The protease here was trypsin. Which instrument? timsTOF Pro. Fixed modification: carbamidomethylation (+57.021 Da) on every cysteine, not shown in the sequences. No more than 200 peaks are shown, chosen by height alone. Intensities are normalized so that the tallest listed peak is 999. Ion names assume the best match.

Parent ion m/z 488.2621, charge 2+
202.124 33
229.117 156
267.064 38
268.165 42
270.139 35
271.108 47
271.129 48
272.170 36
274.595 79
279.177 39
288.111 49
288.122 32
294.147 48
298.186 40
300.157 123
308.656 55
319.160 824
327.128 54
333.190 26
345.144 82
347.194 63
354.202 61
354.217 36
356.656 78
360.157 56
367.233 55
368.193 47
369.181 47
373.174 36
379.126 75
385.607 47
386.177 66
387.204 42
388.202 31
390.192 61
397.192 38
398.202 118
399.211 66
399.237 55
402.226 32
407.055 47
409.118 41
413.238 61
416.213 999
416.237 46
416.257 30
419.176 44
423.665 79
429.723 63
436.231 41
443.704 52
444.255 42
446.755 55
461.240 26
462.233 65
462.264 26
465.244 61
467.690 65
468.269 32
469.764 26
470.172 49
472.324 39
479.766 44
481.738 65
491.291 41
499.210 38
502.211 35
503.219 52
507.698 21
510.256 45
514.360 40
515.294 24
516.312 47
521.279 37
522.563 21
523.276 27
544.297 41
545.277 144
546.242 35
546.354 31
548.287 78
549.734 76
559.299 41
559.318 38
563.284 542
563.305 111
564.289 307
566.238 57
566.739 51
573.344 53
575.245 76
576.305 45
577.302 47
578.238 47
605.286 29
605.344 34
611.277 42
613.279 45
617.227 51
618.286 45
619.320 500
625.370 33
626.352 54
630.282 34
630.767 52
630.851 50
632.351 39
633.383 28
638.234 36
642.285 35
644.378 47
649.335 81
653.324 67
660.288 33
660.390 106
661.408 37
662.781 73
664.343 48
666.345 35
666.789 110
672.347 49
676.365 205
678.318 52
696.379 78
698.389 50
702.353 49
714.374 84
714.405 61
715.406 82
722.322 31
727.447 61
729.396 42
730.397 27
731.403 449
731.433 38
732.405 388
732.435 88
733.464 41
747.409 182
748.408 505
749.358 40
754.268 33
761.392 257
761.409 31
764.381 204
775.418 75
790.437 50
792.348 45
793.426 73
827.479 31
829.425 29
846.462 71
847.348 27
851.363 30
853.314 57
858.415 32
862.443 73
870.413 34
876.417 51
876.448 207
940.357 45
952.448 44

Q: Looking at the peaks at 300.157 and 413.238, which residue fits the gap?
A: The match is leucine or isoleucine (L/I): gap 113.081, residue mass 113.084.

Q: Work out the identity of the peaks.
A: y3 +N[+0.9840]GK (319.160), y4 +P (416.213), y5 +F (563.284), y6 +I (676.365), y7 +A (747.409), y8 +E (876.448), b2 +VE (229.117), b3 +A (300.157), b4 +I (413.238), y4-H2O (398.202), y8-H2O 2+ (429.723), int(FPN[+0.9840]) (360.157), int(EAIF) (461.240), y5 isotope (564.289)

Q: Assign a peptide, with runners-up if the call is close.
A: VEAIFPN[+0.9840]GK
Probability correct: 95%

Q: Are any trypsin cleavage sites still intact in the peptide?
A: There are none.

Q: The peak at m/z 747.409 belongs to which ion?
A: m/z 747.409 is y7: the last 7 residues (AIFPNGK), charge 1+.

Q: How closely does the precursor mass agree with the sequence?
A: Calc. m/z 488.2609, error +2.4 ppm.

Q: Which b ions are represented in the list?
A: b2, b3 and b4.